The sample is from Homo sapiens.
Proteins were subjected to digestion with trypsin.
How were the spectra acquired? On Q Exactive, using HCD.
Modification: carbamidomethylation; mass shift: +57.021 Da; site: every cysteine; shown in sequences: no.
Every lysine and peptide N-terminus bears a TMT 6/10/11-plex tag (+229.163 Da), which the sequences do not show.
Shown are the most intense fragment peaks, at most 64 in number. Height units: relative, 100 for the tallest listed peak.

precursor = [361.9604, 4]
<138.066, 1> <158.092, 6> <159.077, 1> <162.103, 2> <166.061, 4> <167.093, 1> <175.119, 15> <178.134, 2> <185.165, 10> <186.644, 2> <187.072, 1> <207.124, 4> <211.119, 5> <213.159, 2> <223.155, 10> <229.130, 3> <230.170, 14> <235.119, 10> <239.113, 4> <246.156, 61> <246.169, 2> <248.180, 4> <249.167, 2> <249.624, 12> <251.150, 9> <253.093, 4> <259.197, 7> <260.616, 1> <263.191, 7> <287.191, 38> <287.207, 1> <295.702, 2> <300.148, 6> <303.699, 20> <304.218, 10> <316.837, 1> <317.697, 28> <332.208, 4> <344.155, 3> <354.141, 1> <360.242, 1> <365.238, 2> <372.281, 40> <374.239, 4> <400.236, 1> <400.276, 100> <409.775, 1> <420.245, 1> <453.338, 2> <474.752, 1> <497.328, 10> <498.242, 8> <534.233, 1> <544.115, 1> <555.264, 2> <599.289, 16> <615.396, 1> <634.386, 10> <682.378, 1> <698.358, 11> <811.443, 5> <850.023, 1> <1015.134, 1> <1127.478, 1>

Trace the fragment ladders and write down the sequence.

The neutral mass of the precursor (m/z 361.9604, 4+) is 1443.812 Da.

y ladder as read from the C-terminus, with water plus a proton (19.018) as the base:
y1 175.119: +156.101 = R
y2 246.156: +71.037 = A
y4 498.242: +252.086 = a gap consistent with D + H
y5 599.289: +101.047 = T
y6 698.358: +99.069 = V
y7 811.443: +113.085 = L/I
Mass difference, last y ion to MH+: 633.38 = a gap of unknown composition

In the b series, reading runs from the N-terminus and begins at a proton (1.007):
b1 287.191: +286.184 = G with the terminal +229.16
b2 400.276: +113.085 = L/I
b3 497.328: +97.052 = P
b4 634.386: +137.058 = H

Together the steps give GLPHLVT<gap 252.086>AR, with each open stretch written as its mass. L = Leu or Ile.

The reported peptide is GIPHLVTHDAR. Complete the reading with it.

The gap of 252.086 is HD, calculated 252.086.
Peptide mass: 1443.815 Da (calculated).

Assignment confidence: 99%
Peak assignments:
- y(1)-NH3, 158.092
- internal DA-CO, 159.077
- y(1), 175.119
- internal LV-CO, 185.165
- internal DA, 187.072
- internal PH-CO, 207.124
- internal TH-CO, 211.119
- internal LV, 213.159
- internal HL-CO, 223.155
- y(2)-NH3, 229.130
- intact tag, 230.170
- internal PH, 235.119
- internal TH, 239.113
- y(2), 246.156
- y(4)^2, 249.624
- internal HL, 251.150
- internal HD, 253.093
- a(1), 259.197
- b(1), 287.191
- y(5)^2, 300.148
- y(8)^3, 316.837
- b(4)^2, 317.697
- y(3)-NH3, 344.155
- internal THD, 354.141
- a(2), 372.281
- b(5)^2, 374.239
- b(2), 400.276
- y(8)^2, 474.752
- b(3), 497.328
- y(4), 498.242
- y(5), 599.289
- b(4), 634.386
- y(6), 698.358
- y(7), 811.443